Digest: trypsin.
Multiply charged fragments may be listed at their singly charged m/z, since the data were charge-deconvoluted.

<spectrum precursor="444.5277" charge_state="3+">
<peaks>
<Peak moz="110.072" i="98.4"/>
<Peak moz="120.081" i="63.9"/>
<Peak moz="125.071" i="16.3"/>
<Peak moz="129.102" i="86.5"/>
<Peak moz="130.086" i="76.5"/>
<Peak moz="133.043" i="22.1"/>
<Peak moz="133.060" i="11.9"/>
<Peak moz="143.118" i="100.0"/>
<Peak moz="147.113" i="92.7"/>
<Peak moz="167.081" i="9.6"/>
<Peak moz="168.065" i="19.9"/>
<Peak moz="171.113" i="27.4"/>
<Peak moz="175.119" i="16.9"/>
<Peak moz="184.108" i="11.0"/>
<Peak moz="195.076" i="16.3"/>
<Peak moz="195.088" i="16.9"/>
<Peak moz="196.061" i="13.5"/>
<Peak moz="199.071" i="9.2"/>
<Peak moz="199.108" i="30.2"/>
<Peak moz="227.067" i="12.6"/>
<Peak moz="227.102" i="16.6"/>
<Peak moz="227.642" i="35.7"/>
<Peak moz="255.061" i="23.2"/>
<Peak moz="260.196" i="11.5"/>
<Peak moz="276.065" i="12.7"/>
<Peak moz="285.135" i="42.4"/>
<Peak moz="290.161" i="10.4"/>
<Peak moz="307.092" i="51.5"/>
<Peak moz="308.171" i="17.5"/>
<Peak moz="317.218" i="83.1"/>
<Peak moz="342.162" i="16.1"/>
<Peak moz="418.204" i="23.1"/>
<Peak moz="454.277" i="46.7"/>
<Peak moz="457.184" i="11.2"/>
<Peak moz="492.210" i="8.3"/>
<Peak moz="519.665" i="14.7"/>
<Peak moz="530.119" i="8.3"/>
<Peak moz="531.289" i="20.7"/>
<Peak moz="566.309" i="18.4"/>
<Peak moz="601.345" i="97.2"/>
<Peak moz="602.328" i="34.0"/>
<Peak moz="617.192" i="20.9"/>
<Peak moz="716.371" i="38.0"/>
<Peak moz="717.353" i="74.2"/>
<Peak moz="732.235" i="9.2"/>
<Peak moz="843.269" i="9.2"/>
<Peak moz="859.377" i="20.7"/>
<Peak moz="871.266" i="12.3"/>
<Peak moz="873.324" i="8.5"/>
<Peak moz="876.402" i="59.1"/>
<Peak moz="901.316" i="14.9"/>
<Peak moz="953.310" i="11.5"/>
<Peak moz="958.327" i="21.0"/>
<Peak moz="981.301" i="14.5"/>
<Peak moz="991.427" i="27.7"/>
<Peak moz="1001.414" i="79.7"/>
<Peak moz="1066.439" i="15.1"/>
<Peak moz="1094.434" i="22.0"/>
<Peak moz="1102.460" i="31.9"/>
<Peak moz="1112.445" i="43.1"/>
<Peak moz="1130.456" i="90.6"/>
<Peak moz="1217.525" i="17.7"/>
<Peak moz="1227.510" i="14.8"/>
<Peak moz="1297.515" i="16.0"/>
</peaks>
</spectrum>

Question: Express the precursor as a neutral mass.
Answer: Applying (m/z − 1.00728) × 3 yields 1330.561 Da.

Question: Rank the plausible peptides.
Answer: NPEDC(cam)DFHGIK
Assignment confidence: 99%
Not ruled out: -

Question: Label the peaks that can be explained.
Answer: internal-GI-CO = 143.118, imm H = 110.072, y5 = 601.345, y1 = 147.113, y1-H2O = 129.102, y3 = 317.218, y1-NH3 = 130.086, imm F = 120.081, y7 = 876.402, y4 = 454.277, internal-FH = 285.135, y6 = 716.371, y4++ = 227.642, y9-H2O = 1102.460, internal-PE-CO = 199.108, y8 = 991.427, internal-GI = 171.113, imm C(cam) = 133.043, y7-NH3 = 859.377, y10 = 1217.525, internal-HGI = 308.171, internal-HG = 195.088, internal-PE = 227.102, b2-NH3 = 195.076, internal-DC(cam) = 276.065, y2 = 260.196, internal-DFHG = 457.184, a2 = 184.108

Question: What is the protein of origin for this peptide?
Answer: Protein BCCIP homolog (LOC118270656, A0A2H1X1Z7, Spodoptera frugiperda), residues 51 to 61; the same sequence is also encoded elsewhere (other genes: 2).

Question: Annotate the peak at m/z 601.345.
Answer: It is y5 at m/z 601.345: the last 5 residues (FHGIK), charge 1+.

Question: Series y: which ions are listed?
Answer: y1, y2, y3, y4, y5, y6, y7, y8 and y10.